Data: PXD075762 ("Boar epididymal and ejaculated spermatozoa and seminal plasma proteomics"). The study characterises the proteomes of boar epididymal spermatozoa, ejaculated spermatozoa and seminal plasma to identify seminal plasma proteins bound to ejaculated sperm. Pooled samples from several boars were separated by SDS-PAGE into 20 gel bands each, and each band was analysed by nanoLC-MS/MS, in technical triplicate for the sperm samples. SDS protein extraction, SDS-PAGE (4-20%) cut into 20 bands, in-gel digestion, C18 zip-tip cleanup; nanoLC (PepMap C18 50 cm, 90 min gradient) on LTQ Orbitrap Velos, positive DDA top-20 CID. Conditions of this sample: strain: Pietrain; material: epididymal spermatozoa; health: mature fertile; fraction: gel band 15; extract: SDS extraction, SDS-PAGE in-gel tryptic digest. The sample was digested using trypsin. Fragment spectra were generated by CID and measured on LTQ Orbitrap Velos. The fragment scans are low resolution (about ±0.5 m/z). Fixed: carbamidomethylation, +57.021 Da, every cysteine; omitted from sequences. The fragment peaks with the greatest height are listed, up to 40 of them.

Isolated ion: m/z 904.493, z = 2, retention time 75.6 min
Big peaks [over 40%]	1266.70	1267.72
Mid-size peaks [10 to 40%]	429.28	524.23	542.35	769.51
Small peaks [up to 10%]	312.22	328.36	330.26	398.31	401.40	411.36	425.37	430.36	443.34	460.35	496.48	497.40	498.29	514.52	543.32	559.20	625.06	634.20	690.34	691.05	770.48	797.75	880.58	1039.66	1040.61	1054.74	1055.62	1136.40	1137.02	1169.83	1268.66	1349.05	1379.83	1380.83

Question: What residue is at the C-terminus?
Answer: Arginine, symbol R.

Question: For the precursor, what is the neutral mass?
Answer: The value is 1806.971 Da, the product of (m/z − 1.00728) and 2.

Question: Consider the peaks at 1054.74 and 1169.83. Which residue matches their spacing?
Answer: The spacing of 115.09 matches aspartate (D), whose residue mass is 115.03.

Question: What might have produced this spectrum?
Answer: TLDVLPDGVEPLVVEGR, probability 99%

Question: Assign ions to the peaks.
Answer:
  312.22 b3-18
  330.26 b3
  401.40 a4
  411.36 b4-18
  429.28 b4
  430.36 b4+i
  443.34 y4-17
  460.35 y4
  514.52 a5
  524.23 b5-18
  542.35 b5
  543.32 b5+i
  769.51 y7
  770.48 y7+i
  880.58 y8-18
  1039.66 b10
  1040.61 b10+i
  1054.74 y10
  1055.62 y10+i
  1169.83 y11
  1266.70 y12
  1267.72 y12+i
  1379.83 y13

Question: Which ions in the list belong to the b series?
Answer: b3, b4, b5 and b10.

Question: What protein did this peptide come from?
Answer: Zonadhesin (ZAN, Q28983), residues 1999 to 2015; number of other genes with the same peptide: 8.

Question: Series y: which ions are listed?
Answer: y4, y7, y10, y11, y12 and y13.